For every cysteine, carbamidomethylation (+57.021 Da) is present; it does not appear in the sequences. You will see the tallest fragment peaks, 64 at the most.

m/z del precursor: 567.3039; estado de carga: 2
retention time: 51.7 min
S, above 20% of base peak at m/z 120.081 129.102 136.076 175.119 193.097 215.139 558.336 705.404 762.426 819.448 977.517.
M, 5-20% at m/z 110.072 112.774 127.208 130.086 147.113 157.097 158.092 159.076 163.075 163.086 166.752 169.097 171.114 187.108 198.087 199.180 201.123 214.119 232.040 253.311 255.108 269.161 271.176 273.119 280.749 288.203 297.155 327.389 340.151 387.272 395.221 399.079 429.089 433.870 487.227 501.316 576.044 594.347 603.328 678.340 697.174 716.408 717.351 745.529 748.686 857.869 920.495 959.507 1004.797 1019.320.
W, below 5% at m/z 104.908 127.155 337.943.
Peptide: [+43.0058]-LGTGGFGNVIR 99%
Formula: C49H80N16O15 | Matched intensity: 59% | Cleavages seen: 10 of 10 | Taxon: Homo sapiens | Observed mass: 1132.593 Da | Residues whose order the peaks leave open: none
Identified fragments:
175.119,y1 +R
288.203,y2 +I
387.272,y3 +V
501.316,y4 +N
558.336,y5 +G
705.404,y6 +F
762.426,y7 +G
819.448,y8 +G
920.495,y9 +T
977.517,y10 +G
157.097,b1 +[+43.0058]-L
214.119,b2 +G
158.092,y1-NH3
271.176,y2-NH3
297.155,b3-H2O
129.102,a1
159.076,int(GT)
273.119,int(GTGG)
120.081,imm. F

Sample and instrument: Taxonomy: Homo sapiens. Recorded for this sample: clinical group: histologically normal; time: adult; material: CD4+ T cells; extract: basic reversed-phase peptide fractionation; method: basic reversed-phase fractionation, LTQ Orbitrap Velos; fraction: 20. Proteins were proteolysed with trypsin. Fragmentation type: HCD.